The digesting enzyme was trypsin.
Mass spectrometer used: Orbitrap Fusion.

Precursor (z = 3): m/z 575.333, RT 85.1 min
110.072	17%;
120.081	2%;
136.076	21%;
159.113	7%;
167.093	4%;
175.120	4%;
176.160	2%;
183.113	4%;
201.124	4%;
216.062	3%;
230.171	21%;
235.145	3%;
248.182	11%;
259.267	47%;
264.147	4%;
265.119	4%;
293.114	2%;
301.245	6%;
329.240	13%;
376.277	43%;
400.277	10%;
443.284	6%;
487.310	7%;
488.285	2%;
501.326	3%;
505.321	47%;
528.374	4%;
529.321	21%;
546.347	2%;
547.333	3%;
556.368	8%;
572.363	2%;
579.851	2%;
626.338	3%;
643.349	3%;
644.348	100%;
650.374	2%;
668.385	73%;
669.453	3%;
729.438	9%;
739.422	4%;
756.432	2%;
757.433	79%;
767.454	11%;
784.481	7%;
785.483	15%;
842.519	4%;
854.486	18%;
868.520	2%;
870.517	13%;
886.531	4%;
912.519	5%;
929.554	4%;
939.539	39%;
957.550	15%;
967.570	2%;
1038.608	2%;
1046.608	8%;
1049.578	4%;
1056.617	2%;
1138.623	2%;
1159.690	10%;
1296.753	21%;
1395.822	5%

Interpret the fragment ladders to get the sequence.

At charge 3+, a precursor m/z of 575.333 gives a neutral mass of 1722.977 Da.

The y ions, taken from the C-terminus, build up from water plus a proton (19.018):
y1 376.277: +357.259 = K(+229.16)
y2 505.321: +129.044 = E
y3 668.385: +163.064 = Y
y4 767.454: +99.069 = V
y5 854.486: +87.032 = S
y6 967.570: +113.084 = L/I
The gap from the last y ion to the whole peptide (MH+) is 756.41, which corresponds to a gap (residues unknown)

b series (read from the N-terminus; start 1.007, a proton):
b1 329.240: +328.233 = V with the terminal +229.16
b2 400.277: +71.037 = A
b3 529.321: +129.044 = E
b4 644.348: +115.027 = a mass that would fit D
b5 757.433: +113.085 = L/I
b6 870.517: +113.084 = L/I
b7 957.550: +87.033 = S
b8 1056.617: +99.067 = V
Delta (MH+ - H2O - last b): 649.36 = a gap (residues unknown)

Combined: (+229.16)-VAE[gap 115.027]LLSVYEK(+229.16). These steps give only the mass of each gap. Mass does not tell L from I, so L stands for either.

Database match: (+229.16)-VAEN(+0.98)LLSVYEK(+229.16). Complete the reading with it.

N(+0.98) accounts for the 115.027 gap (calc. 115.027).
The peptide's calculated mass is 1722.981 Da.

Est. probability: 99%
Assigned peaks:
y1	376.277
y2	505.321
y3	668.385
y4	767.454
y5	854.486
y6	967.570
b1	329.240
b2	400.277
b3	529.321
b4	644.348
b5	757.433
b6	870.517
b7	957.550
b8	1056.617
y2-H2O	487.310
y3-H2O	650.374
b4-H2O	626.338
b5-H2O	739.422
b7-H2O	939.539
b8-H2O	1038.608
a1	301.245
a3	501.326
a5	729.438
a6	842.519
a7	929.554
internal LS-H2O	183.113
internal LS	201.124
internal YE-CO	265.119
internal YE	293.114
Y immonium	136.076
cleaved tag	230.171